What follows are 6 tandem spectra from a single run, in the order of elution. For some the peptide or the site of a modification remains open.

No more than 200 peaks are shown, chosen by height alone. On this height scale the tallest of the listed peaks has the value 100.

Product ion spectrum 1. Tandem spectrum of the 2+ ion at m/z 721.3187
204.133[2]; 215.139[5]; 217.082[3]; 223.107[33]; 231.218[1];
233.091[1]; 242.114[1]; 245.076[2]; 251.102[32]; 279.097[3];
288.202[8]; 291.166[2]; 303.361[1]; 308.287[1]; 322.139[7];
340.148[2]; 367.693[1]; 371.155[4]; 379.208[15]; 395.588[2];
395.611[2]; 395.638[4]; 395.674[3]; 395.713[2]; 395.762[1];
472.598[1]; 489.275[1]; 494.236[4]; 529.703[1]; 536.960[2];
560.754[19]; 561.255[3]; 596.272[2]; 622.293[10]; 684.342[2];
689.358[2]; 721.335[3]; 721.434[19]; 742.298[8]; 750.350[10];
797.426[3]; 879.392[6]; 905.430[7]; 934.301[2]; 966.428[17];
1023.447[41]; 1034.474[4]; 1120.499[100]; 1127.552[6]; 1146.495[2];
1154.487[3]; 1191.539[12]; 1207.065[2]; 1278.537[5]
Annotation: 379.21 (y_3); 494.24 (y_4); 622.29 (y_5); 750.35 (y_6); 879.39 (y_7); 966.43 (y_8); 1023.45 (y_9); 1120.50 (y_10); 560.75 (y_10 2+); 1191.54 (y_11); 596.27 (y_11 2+); 251.10 (b_2); 322.14 (b_3); 233.09 (b_2-H2O); 223.11 (a_2); 217.08 (internal SE); 242.11 (internal PGS); 371.16 (internal PGSE); 561.26 (y_10 2+ iso1)
Candidates, best first:
1) SYAPGSEQQDGFR (confidence 75%)
Neutral mass: 1440.623 Da

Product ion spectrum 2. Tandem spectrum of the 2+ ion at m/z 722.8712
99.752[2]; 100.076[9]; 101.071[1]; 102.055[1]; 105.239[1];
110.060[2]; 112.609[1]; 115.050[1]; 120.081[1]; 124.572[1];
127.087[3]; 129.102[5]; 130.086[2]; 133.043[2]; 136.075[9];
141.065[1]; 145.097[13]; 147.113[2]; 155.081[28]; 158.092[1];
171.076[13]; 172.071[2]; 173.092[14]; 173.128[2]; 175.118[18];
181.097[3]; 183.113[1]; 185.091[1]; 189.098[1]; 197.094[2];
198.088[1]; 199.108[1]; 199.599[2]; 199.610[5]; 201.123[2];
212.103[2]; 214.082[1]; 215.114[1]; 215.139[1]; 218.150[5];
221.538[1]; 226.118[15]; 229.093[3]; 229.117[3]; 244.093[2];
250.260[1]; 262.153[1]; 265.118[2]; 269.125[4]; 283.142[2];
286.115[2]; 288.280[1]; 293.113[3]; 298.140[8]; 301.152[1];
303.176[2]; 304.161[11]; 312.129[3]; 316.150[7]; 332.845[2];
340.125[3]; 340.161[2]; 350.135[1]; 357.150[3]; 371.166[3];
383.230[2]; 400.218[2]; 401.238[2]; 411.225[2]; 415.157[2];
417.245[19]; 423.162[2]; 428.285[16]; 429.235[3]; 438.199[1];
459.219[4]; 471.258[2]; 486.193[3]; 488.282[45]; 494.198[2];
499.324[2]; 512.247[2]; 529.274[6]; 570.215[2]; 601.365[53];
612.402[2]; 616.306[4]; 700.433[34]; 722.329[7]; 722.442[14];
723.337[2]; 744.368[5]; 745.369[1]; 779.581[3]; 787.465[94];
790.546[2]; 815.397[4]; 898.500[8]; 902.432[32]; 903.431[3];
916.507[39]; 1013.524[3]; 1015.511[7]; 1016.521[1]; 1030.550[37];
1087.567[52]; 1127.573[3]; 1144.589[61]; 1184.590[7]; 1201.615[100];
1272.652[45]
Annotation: 175.12 (y_1); 303.18 (y_2); 529.27 (y_4); 616.31 (y_5); 744.37 (y_6); 815.40 (y_7); 902.43 (y_8); 1015.51 (y_9); 229.12 (b_2); 316.15 (b_3); 429.24 (b_4); 158.09 (y_1-NH3); 512.25 (y_4-NH3); 298.14 (b_3-H2O); 411.23 (b_4-H2O); 201.12 (a_2); 401.24 (a_4); 101.07 (immonium Q); 102.06 (immonium E); 745.37 (y_6 iso1); 903.43 (y_8 iso1); 1016.52 (y_9 iso1)
Candidates, best first:
1) LDSLISAQSPEQR via the M+1 peak (confidence 90%)
Mods: none
Neutral mass: 1443.728 Da (M+1 peak)

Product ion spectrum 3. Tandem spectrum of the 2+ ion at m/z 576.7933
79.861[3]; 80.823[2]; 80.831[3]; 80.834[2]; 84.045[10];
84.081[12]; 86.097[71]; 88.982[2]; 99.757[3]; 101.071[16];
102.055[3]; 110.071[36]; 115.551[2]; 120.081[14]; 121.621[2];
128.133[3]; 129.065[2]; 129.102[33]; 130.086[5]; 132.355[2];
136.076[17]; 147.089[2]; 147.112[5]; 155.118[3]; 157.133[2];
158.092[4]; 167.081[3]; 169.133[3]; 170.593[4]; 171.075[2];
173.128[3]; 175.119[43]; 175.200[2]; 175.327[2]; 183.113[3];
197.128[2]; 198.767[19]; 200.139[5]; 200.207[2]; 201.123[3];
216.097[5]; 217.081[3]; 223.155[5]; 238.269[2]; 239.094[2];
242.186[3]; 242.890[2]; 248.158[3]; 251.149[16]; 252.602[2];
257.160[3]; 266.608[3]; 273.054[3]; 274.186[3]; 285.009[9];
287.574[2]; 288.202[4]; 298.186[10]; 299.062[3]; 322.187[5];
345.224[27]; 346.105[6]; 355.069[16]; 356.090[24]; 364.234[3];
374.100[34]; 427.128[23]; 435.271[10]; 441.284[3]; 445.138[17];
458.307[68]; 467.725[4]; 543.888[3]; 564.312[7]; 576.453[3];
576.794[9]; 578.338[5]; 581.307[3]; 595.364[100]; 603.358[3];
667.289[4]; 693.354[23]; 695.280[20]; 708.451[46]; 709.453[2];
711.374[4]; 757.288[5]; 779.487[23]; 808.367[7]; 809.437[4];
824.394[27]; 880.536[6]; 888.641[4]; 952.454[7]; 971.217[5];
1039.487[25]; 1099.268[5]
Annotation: 175.12 (y_1); 274.19 (y_2); 345.22 (y_3); 458.31 (y_4); 595.36 (y_5); 298.19 (y_5 2+); 708.45 (y_6); 779.49 (y_7); 880.54 (y_8); 273.05 (b_2); 374.10 (b_3); 445.14 (b_4); 695.28 (b_6); 808.37 (b_7); 158.09 (y_1-NH3); 257.16 (y_2-NH3); 441.28 (y_4-NH3); 356.09 (b_3-H2O); 427.13 (b_4-H2O); 346.11 (a_3); 667.29 (a_6); 576.79 (precursor 2+); 223.16 (internal LH-CO); 251.15 (internal LH); 322.19 (internal ALH); 364.23 (internal LHL); 435.27 (internal ALHL); 84.05 (immonium E-H2O); 86.10 (immonium L/I); 102.06 (immonium E); 110.07 (immonium H); 709.45 (y_6 iso1)
Candidates, best first:
1) C[+39.9949]ETALHLAVR (confidence 75%)
Neutral mass: 1151.572 Da

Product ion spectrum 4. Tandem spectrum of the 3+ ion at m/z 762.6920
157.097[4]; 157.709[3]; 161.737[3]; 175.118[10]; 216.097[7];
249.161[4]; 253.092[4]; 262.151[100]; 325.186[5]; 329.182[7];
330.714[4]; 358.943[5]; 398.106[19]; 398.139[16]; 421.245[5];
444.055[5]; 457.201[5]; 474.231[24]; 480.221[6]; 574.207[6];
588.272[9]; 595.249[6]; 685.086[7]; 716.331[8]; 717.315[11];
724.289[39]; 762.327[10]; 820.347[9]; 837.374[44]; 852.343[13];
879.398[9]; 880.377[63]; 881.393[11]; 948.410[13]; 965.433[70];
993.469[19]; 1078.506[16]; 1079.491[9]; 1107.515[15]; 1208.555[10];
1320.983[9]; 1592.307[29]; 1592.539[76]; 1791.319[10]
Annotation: 175.12 (y_1); 262.15 (y_2); 474.23 (y_4); 588.27 (y_5); 717.32 (y_6); 880.38 (y_7); 993.47 (y_8); 1107.52 (y_9); 1208.56 (y_10); 480.22 (b_4); 595.25 (b_5); 724.29 (b_6); 837.37 (b_7); 965.43 (b_8); 1078.51 (b_9); 457.20 (y_4-NH3); 820.35 (b_7-NH3); 948.41 (b_8-NH3); 216.10 (internal TN); 253.09 (internal HD); 329.18 (internal LTN)
Candidates, best first:
1) LNHDDELQLTNLYENPN[+0.9840]SR (confidence 99%)
Mods: deamidation on N17
Neutral mass: 2285.054 Da

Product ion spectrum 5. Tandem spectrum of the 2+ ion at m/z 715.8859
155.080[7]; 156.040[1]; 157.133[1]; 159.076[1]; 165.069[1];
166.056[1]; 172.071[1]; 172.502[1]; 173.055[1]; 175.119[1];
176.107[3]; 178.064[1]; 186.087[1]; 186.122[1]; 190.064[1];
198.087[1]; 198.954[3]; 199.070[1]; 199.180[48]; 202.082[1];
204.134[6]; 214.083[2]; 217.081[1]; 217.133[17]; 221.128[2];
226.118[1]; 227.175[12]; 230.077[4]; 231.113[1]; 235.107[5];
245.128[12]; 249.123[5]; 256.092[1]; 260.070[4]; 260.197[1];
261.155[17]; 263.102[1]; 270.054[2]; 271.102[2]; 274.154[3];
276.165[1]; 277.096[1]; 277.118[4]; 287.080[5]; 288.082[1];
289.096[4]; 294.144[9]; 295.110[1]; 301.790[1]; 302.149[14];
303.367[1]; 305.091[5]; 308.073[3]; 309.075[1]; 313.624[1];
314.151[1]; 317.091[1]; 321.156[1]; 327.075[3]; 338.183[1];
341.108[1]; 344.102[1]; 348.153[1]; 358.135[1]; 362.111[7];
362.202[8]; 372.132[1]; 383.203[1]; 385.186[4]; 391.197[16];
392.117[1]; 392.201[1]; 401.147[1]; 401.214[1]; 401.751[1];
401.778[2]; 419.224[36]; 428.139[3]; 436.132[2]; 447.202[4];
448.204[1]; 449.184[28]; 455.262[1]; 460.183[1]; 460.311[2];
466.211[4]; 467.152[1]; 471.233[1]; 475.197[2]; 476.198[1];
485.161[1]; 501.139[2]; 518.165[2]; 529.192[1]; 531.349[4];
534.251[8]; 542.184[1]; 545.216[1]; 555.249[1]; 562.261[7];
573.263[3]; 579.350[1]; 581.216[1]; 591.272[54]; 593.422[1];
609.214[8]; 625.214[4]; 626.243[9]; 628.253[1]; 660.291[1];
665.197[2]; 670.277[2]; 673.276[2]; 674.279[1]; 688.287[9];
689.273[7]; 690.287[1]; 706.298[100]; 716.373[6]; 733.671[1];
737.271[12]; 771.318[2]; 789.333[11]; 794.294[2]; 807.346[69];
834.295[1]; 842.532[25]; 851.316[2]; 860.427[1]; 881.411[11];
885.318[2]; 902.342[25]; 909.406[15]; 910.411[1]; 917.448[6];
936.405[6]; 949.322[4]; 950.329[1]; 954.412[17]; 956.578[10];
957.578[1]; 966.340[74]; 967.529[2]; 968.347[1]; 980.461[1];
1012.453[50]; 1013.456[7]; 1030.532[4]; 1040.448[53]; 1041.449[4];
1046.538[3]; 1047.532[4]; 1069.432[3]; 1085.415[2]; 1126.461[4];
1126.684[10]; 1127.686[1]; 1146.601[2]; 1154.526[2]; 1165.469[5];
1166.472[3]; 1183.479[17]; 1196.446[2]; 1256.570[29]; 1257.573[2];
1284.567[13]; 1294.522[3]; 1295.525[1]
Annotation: 460.31 (y_4); 531.35 (y_5); 842.53 (y_8); 956.58 (y_9); 1126.68 (y_11); 305.09 (b_2); 362.11 (b_3); 475.20 (b_4); 287.08 (b_2-H2O); 344.10 (b_3-H2O); 190.06 (a_1); 277.10 (a_2); 447.20 (a_4); 288.08 (b_2-H2O iso1); 448.20 (a_4 iso1); 476.20 (b_4 iso1); 957.58 (y_9 iso1); 1127.69 (y_11 iso1)
Candidates, best first:
1) [+57.0215]-C[+57.0215]SGINPTIALTVK (confidence 30%)
Neutral mass: 1429.757 Da

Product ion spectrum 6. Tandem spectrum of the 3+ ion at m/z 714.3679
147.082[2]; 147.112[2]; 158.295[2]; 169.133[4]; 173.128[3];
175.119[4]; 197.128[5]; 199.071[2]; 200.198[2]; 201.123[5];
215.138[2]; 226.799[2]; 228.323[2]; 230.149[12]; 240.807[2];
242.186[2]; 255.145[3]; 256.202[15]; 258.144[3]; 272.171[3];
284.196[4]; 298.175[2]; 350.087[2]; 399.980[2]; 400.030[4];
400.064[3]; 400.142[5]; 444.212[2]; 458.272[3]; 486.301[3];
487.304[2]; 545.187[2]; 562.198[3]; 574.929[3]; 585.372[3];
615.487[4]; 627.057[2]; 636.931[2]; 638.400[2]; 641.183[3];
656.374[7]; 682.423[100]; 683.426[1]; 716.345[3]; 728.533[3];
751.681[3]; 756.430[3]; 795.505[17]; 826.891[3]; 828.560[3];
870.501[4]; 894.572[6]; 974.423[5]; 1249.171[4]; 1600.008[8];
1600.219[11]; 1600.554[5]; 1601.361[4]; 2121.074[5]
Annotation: 175.12 (y_1); 272.17 (y_2); 486.30 (y_4); 585.37 (y_5); 682.42 (y_6); 795.51 (y_7); 894.57 (y_8); 284.20 (b_2); 716.35 (b_6); 974.42 (b_8); 255.15 (y_2-NH3); 256.20 (a_2); 169.13 (internal PV-CO); 197.13 (internal PV); 215.14 (internal LT); 487.30 (y_4 iso1); 683.43 (y_6 iso1)
Candidates, best first:
1) [+57.0215]-LLTESDEEGSEVIPVITPR (confidence 70%)
Neutral mass: 2140.082 Da

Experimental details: The biological material was derived from Schistosoma mansoni. Experimental condition: material: esophageal fragment of adult worm; time: adult, 45 days after mouse infection. The proteins underwent trypsin digestion. The instrument in this experiment was Q Exactive HF.